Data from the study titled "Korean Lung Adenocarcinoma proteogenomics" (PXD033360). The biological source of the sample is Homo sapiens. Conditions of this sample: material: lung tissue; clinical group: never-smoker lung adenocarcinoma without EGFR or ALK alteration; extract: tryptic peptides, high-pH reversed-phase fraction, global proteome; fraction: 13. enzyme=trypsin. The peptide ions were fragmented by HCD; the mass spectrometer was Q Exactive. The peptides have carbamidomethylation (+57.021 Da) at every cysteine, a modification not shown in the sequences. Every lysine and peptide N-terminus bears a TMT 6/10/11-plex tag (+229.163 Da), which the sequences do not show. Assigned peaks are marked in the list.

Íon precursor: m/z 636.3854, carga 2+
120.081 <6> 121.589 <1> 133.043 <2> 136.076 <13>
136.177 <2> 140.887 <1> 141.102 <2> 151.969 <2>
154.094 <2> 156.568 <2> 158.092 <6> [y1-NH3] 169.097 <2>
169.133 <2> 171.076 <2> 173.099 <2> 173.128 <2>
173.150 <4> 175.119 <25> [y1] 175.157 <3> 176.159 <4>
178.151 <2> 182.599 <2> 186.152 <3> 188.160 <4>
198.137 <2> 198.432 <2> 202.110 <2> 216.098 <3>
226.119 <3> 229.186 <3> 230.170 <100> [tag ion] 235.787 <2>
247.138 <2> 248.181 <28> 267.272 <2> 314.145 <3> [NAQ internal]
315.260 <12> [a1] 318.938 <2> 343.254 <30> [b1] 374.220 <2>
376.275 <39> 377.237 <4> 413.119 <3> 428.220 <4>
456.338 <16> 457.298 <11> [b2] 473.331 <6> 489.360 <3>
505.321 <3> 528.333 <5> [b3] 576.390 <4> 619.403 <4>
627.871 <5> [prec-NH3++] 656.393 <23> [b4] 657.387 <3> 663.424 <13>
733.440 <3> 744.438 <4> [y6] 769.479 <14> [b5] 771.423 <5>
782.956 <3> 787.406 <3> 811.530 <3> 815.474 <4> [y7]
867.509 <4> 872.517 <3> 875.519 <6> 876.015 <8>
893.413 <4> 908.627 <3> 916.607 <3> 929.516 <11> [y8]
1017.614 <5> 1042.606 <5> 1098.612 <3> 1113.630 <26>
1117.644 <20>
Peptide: LNAQILSQR
How sure: confident, 98%
Chemical formula: C52[13C]4H99N16[15N]O16 | Calculated monoisotopic mass: 1270.7560 Da | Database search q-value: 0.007 | Protein: Nesprin-2 (SYNE2, Q8WXH0) | Organism: Homo sapiens | Order not shown by the fragments: L6-Q8